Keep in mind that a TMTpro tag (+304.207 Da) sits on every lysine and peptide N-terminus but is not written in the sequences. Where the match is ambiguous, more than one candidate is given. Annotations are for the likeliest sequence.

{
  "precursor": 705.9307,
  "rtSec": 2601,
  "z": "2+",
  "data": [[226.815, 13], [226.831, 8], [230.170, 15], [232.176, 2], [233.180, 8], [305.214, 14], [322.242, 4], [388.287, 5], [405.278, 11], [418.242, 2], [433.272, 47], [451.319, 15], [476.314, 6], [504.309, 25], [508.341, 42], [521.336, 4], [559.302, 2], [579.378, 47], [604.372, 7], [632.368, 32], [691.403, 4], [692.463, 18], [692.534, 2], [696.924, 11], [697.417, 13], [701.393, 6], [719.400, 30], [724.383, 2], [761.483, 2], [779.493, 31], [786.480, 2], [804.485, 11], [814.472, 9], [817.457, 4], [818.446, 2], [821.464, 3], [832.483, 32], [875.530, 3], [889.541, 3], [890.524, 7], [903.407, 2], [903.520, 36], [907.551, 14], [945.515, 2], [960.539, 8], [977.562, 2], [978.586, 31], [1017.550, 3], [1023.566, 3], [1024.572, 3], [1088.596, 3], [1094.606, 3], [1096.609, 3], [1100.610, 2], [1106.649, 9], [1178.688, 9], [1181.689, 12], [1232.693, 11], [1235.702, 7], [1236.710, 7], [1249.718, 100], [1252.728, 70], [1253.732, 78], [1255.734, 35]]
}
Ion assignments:
mz,ion
305.214,cleaved tag
405.278,a1
433.272,b1
451.319,y1
476.314,a2
504.309,b2
508.341,y2
579.378,y3
604.372,a3
632.368,b3
691.403,a4
692.463,y4
696.924,parent-H2O^2
697.417,parent-NH3^2
701.393,b4-H2O
719.400,b4
761.483,y5-H2O
779.493,y5
804.485,a5
814.472,b5-H2O
832.483,b5
875.530,a6
889.541,y6-H2O
890.524,y6-NH3
903.520,b6
907.551,y6
960.539,b7
978.586,y7
Likeliest peptide: QAQSLAGK (99%)
Chemical formula: C49[13C]14H109N13[15N]4O18
Precursor mass error: -1.4 ppm
Share of listed intensity explained: 54%
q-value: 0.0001
Neutral mass: 1409.847 Da
Stretches of unproven order: none

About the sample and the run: Cleavage enzyme: trypsin. Measurements were performed with Orbitrap Fusion Lumos as the instrument.